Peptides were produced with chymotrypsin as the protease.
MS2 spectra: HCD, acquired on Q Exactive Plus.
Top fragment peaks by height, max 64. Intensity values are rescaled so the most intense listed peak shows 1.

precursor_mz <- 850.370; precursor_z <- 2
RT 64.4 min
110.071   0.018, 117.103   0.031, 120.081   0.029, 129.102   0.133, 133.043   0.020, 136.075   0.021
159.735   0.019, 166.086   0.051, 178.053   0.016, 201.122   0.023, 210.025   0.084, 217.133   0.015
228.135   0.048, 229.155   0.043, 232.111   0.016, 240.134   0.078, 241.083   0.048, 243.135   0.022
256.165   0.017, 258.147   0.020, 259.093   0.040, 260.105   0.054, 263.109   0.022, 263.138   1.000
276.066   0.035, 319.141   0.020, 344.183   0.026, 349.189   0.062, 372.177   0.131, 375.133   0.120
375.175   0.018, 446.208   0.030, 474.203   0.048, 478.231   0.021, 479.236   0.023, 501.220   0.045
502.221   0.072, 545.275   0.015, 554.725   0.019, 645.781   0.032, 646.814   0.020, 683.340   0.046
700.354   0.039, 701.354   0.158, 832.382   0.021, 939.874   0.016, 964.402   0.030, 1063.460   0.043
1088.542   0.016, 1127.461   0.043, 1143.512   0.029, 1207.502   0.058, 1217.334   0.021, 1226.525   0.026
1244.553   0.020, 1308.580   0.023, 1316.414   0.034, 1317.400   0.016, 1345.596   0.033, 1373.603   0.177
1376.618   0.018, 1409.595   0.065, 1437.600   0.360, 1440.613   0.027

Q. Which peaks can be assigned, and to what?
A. 263.14: y2, 1437.60: b12, 1373.60: b12-CH4SO, 375.13: b3, 1409.60: a12, 1207.50: b10, 260.11: b2, 166.09: y1, 474.20: b4, 1063.46: y9-CH4SO, 1127.46: y9, 276.07: C[+57.0215]D internal, 645.78: b11-H2O 2+, 446.21: a4, 1143.51: b10-CH4SO, 120.08: imm F, 1440.61: y12, 1226.53: y10, 1244.55: b11-CH4SO, 133.04: imm C(cam), 232.11: a2

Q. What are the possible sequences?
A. VC[+57.0215]DVVSRM[+15.9949]EDTEPF
Certainty: 99%

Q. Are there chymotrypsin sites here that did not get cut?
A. It has none.

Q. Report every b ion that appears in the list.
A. b2, b3, b4, b10 and b12.

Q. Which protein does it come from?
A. Guanine nucleotide-binding protein G(o) subunit alpha (GNAO1, P09471), residues 107 to 120.

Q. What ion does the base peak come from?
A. You are looking at y2 at m/z 263.138, which corresponds to the last 2 residues (PF), charge 1+.